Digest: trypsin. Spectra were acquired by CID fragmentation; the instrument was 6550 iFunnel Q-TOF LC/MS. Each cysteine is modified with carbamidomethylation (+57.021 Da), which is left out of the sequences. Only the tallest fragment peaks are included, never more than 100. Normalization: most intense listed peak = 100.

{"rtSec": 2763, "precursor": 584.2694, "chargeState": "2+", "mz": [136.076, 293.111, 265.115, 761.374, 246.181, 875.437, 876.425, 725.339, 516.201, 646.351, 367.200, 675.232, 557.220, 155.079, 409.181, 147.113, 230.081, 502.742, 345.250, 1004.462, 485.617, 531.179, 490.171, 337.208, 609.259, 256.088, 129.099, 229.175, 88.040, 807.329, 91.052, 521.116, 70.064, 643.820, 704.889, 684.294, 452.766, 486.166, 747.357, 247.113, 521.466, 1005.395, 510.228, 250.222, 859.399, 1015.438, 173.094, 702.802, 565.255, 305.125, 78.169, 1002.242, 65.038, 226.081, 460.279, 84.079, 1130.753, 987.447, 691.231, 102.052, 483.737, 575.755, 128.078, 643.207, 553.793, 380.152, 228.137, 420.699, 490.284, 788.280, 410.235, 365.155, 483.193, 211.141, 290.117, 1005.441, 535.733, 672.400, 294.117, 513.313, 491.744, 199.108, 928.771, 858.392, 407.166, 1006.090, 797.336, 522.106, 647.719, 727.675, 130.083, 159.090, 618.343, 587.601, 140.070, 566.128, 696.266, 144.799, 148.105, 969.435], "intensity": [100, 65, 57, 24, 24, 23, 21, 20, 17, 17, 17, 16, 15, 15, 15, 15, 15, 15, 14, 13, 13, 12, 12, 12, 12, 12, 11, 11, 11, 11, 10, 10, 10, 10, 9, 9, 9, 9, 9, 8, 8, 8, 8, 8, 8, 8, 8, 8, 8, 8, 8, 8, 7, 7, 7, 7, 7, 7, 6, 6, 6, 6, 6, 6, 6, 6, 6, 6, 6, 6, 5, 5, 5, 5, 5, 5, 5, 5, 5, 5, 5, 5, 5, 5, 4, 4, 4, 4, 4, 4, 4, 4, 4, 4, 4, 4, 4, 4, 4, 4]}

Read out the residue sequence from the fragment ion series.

Converting the precursor at m/z 584.2694 (2+) to neutral mass gives 1166.524 Da.

For the y series, read from the C-terminus and start from water plus a proton (19.018):
y1 147.113: +128.095 = K
y2 246.181: +99.068 = V
y3 345.250: +99.069 = V
y4 460.279: +115.029 = D
y5 646.351: +186.072 = W
y6 761.374: +115.023 = D
y8 1004.462: +243.088 = perhaps D + Q, or E + N, or G + W (order unknown)
Beyond the last y ion, up to the whole peptide (MH+): 163.07 = Y

Result: Y(243.088 Da)DWDVVK, incomplete where a mass is shown.

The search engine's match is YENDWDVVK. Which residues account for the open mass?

243.088 = EN (calculated 243.086)
The whole peptide comes to 1166.524 Da, against 1166.524 measured.

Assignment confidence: 0.99
Ions assigned: Imm-D 88.040, Imm-Y 136.076, y1 147.113, Imm-W 159.090, y2 246.181, a2 265.115, b2 293.111, y3 345.250, y4 460.279, y8++ 502.742, precursor-NH3++ 575.755, y5 646.351, b5-NH3 691.231, y6 761.374, y7-NH3 858.392, y7 875.437, y8-NH3 987.447, y8 1004.462